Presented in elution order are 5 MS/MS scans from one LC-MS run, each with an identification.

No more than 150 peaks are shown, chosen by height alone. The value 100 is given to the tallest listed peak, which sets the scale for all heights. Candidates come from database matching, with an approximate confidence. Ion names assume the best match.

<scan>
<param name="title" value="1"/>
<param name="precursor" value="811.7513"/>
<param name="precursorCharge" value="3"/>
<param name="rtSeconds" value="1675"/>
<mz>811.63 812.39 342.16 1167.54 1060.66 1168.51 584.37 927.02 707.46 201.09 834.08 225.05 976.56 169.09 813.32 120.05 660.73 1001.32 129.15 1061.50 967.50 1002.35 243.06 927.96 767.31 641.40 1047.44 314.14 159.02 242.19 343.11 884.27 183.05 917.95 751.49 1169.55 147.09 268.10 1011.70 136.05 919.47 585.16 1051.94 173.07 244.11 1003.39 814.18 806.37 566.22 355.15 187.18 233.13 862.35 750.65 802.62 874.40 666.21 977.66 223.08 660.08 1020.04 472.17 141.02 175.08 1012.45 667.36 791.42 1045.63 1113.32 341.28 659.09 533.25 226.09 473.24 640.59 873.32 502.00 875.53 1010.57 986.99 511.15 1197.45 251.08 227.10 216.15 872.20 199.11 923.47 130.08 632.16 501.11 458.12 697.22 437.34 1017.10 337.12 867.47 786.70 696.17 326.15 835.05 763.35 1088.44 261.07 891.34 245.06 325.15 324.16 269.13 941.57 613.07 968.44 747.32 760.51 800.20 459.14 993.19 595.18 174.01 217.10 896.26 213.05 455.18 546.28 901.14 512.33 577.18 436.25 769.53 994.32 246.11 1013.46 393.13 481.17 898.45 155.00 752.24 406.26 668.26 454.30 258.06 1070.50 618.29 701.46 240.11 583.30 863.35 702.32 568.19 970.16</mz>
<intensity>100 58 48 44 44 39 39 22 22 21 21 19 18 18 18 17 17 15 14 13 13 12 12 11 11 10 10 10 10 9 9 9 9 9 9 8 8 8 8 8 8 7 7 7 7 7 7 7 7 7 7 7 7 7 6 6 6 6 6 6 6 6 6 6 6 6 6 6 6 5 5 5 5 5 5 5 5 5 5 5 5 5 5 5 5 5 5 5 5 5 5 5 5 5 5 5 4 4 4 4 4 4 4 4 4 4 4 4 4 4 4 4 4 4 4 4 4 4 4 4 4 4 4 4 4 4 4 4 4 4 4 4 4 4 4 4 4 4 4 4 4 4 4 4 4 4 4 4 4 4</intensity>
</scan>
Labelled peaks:
- y1, 175.08
- y6, 666.21
- y9, 967.50
- y11, 1197.45
- y14^2, 760.51
- y17^2, 927.02
- y18^2, 976.56
- y20^2, 1060.66
- y20^3, 707.46
- b2, 201.09
- b3, 314.14
- b2-H2O, 183.05
- a2, 173.07
- a5, 454.30
- y7 or b8, 767.31
- y15^2 or b16^2, 834.08
- imm F, 120.05
- y9 M+1, 968.44
Proposed peptide: EAIPAVSVFQGHTETVTSSVFAR
Estimated probability: 99%
Close rivals: nothing close
Neutral mass: 2432.232 Da

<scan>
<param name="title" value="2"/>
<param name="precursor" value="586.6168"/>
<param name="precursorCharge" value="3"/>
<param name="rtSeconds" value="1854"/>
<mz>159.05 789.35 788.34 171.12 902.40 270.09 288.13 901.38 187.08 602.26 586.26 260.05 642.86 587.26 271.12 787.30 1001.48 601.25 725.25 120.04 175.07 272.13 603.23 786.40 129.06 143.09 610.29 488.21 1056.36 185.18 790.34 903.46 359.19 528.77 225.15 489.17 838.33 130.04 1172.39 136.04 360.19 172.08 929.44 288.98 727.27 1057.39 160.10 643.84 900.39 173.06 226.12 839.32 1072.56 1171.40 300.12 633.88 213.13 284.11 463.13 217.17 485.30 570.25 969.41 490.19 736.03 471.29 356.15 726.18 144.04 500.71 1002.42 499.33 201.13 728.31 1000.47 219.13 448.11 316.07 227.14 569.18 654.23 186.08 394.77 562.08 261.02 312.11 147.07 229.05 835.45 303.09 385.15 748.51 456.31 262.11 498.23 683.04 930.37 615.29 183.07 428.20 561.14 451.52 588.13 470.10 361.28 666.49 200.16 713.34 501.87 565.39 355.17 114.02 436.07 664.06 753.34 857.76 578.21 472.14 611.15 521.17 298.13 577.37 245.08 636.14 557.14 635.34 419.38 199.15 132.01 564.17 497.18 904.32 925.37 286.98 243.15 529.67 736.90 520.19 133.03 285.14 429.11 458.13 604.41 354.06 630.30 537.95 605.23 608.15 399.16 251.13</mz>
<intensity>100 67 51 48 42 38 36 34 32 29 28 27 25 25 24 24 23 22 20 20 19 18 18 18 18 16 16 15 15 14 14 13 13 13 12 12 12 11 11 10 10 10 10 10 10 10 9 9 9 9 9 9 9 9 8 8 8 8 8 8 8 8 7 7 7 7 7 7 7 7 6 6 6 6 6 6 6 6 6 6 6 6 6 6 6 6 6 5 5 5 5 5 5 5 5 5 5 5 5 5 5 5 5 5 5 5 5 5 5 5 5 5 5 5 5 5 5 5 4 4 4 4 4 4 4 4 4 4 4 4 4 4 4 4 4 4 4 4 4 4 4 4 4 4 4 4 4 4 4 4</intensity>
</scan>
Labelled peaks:
- y1, 175.07
- y2, 303.09
- y3, 463.13
- y4, 610.29
- y5, 725.25
- y6, 838.33
- y7, 969.41
- y8, 1056.36
- y8^2, 528.77
- y9, 1171.40
- y10^2, 642.86
- y12^2, 786.40
- b2, 187.08
- b3, 288.13
- b7, 789.35
- y10-H2O^2, 633.88
- b3-H2O, 270.09
- b8-H2O, 902.40
- a3, 260.05
- imm F, 120.04
- imm W, 159.05
- y4 M+1, 611.15
- y5 M+1, 726.18
- b7 M+1, 790.34
- b8-H2O M+1, 903.46
- y8 M+1, 1057.39
Proposed peptide: SVTWLDSMLDFC(cam)KR
Estimated probability: 99%
Close rivals: nothing close
Neutral mass: 1756.829 Da

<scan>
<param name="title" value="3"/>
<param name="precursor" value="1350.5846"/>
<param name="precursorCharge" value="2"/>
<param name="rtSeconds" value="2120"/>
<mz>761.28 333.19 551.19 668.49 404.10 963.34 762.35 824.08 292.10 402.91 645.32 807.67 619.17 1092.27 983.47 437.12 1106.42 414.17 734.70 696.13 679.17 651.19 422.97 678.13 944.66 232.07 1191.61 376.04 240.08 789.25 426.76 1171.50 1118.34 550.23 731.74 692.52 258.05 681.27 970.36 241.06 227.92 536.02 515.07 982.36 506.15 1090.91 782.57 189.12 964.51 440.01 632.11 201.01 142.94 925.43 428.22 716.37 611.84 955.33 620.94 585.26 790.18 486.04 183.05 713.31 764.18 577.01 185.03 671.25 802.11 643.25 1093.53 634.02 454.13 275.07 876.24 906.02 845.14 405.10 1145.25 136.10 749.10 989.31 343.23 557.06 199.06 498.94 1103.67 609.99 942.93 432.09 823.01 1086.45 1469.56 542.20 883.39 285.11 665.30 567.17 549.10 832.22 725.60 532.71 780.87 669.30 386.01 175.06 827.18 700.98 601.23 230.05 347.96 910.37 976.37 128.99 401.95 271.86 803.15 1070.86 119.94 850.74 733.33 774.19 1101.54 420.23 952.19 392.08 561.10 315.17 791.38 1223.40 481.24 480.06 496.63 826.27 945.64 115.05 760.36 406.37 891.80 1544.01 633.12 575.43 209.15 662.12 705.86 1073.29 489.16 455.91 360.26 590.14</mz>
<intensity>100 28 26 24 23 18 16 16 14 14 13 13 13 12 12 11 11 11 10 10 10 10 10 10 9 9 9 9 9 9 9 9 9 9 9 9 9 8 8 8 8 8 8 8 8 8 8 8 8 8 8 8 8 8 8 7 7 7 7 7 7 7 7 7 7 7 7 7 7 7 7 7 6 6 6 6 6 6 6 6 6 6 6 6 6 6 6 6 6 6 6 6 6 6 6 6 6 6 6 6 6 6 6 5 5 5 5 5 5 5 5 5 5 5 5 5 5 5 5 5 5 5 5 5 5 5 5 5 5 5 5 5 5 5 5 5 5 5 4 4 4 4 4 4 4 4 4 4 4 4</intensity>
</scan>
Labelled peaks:
- y1, 175.06
- y2, 232.07
- y3, 333.19
- y4, 404.10
- y5, 551.19
- y7, 761.28
- y8, 876.24
- y9, 963.34
- y10, 1092.27
- y11, 1223.40
- y13, 1469.56
- b6, 696.13
- b7, 824.08
- b8, 955.33
- b9, 1118.34
- b3-H2O, 258.05
- b5-H2O, 515.07
- b6-H2O, 678.13
- b6-NH3, 679.17
- imm F, 119.94
- y7 M+1, 762.35
- y9 M+1, 964.51
Proposed peptide: TSSEQYQMYIDMMESDPIFATGR
Estimated probability: 99%
Close rivals: nothing close
Neutral mass: 2699.155 Da

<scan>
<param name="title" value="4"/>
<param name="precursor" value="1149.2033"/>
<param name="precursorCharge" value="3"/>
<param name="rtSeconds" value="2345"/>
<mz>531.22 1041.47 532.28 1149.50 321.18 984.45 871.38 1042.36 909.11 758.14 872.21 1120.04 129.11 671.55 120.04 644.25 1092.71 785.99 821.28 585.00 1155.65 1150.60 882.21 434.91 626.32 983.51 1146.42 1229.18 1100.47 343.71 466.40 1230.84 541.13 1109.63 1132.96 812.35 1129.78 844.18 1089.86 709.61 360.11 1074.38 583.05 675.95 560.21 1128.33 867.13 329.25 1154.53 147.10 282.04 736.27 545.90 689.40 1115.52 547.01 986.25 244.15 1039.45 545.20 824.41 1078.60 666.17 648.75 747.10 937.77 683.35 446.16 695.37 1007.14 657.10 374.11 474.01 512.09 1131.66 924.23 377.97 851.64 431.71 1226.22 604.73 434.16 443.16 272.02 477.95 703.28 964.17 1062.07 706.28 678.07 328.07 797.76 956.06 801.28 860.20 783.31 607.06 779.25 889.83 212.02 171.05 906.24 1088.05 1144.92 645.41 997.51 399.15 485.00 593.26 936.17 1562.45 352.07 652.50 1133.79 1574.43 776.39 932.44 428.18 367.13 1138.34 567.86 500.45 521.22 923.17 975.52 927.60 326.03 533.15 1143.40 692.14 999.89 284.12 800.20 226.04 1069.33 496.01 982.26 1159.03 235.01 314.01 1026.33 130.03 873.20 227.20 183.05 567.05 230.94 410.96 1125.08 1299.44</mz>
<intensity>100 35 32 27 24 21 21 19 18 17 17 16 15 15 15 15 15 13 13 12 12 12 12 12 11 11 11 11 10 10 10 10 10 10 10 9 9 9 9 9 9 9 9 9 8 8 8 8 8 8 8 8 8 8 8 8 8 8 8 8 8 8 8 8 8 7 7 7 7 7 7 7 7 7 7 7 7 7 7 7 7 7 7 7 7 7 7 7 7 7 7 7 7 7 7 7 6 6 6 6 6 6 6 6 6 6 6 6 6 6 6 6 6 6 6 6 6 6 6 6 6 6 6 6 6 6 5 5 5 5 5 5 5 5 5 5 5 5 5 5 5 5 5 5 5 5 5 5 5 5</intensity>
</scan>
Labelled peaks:
- y1, 147.10
- y3, 321.18
- y4, 434.16
- y5, 531.22
- y6, 644.25
- y8, 871.38
- y9, 984.45
- y10, 1041.47
- y11, 1154.53
- y21^2, 1089.86
- b22^2, 1146.42
- imm F, 120.04
- y5 M+1, 532.28
- y6 M+1, 645.41
- y10 M+1, 1042.36
Proposed peptide: SKSEEDSADGFDSSMGANFDDVLGLLNIPISSK
Estimated probability: 98%
Close rivals: nothing close
Neutral mass: 3444.588 Da

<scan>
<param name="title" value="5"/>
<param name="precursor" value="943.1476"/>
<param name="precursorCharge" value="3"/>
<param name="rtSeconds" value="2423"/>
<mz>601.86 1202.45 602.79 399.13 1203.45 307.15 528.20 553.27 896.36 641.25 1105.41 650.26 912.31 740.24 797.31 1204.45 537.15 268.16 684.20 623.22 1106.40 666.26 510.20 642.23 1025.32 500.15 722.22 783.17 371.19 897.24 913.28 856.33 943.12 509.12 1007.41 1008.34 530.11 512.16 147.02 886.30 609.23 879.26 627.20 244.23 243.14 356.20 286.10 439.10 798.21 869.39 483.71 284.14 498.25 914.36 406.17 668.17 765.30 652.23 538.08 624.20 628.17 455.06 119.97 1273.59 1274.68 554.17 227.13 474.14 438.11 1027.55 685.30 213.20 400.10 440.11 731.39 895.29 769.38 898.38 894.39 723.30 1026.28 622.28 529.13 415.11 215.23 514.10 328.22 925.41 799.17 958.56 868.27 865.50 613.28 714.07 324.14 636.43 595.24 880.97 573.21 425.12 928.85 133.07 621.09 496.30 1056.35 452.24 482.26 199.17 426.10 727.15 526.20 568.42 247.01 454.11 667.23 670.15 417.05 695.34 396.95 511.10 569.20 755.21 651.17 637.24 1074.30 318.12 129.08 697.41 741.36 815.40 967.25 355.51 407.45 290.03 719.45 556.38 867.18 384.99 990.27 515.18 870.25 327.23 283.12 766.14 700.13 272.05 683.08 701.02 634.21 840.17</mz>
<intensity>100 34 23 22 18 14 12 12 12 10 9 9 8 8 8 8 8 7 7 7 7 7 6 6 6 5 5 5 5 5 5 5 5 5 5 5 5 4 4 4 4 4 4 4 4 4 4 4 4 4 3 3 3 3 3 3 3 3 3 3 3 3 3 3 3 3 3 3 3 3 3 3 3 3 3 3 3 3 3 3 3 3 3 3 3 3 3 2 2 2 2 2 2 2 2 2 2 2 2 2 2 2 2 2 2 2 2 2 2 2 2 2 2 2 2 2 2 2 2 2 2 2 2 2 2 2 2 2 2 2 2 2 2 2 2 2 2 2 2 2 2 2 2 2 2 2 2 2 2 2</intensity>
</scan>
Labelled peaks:
- y1, 147.02
- y2, 307.15
- y3, 406.17
- y5, 666.26
- y6, 765.30
- y7, 879.26
- y9, 1105.41
- y10, 1202.45
- y10^2, 601.86
- y11, 1273.59
- b3, 286.10
- b4, 399.13
- b5, 528.20
- b6, 641.25
- b7, 740.24
- b8, 797.31
- b9, 912.31
- b5-H2O, 510.20
- b6-H2O, 623.22
- b9-H2O, 894.39
- y4 or y9^2, 553.27
- imm F, 119.97
- b4 M+1, 400.10
- b5-H2O M+1, 511.10
- b5 M+1, 529.13
- b6-H2O M+1, 624.20
- b6 M+1, 642.23
- y5 M+1, 667.23
- b7 M+1, 741.36
- y6 M+1, 766.14
- b8 M+1, 798.21
- b9 M+1, 913.28
- y9 M+1, 1106.40
- y10 M+1, 1203.45
- y11 M+1, 1274.68
Proposed peptide: ATILEIVGDLPDADMAPPENVLFVC(cam)K
Estimated probability: 99%
Close rivals: nothing close
Neutral mass: 2826.421 Da

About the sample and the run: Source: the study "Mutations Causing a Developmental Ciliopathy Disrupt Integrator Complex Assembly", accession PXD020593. Organisms in this study: Drosophila melanogaster and Homo sapiens. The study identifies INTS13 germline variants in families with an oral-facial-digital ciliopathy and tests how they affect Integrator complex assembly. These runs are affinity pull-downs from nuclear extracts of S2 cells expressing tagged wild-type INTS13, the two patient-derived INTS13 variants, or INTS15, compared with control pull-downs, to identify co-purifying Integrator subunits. Sample conditions: strain: S2. The protein sample was treated with trypsin for digestion. Instrument of acquisition: Orbitrap Fusion. Fragment m/z values are accurate only to about 0.5.